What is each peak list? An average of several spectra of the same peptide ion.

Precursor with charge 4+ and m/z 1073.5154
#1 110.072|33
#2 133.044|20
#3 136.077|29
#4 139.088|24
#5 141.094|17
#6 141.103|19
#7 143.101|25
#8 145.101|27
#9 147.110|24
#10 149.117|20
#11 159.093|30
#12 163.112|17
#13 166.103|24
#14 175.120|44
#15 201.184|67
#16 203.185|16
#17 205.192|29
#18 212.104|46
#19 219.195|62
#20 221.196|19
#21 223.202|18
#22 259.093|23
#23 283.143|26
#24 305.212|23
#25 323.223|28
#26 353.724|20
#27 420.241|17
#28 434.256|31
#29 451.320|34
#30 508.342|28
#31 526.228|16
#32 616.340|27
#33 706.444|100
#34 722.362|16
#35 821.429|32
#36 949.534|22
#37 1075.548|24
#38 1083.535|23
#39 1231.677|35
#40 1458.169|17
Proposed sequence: [iTRAQ8plex]-SSEGGVFN[Deamidated]NAAQVWN[Deamidated]HTFYWNC[Carbamidomethyl]LAPNAGGEPTGK[iTRAQ8plex] (confidence 0.20); or [iTRAQ8plex]-SSEGGVFN[Deamidated]NAAQVWNHTFYWN[Deamidated]C[Carbamidomethyl]LAPNAGGEPTGK[iTRAQ8plex] (confidence 0.20); or [iTRAQ8plex]-SSEGGVFN[Deamidated]N[Deamidated]AAQVWNHTFYWNC[Carbamidomethyl]LAPNAGGEPTGK[iTRAQ8plex] (confidence 0.15)
The peaks do not settle the modification site.
Fragment matches for the leading candidate:
y4 706.44
y10 1231.68
y1 451.32
imm H 110.07
b6 821.43
imm W 159.09
imm Y 136.08
y2 508.34
y10++ 616.34
int. APN 283.14
cleaved tag 305.21
b8 1083.54
y7 949.53
y4++ 353.72
imm C(cam) 133.04
int. PNAGGE 526.23
b5 722.36

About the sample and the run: The specimen is from Escherichia coli. Fragmentation: HCD.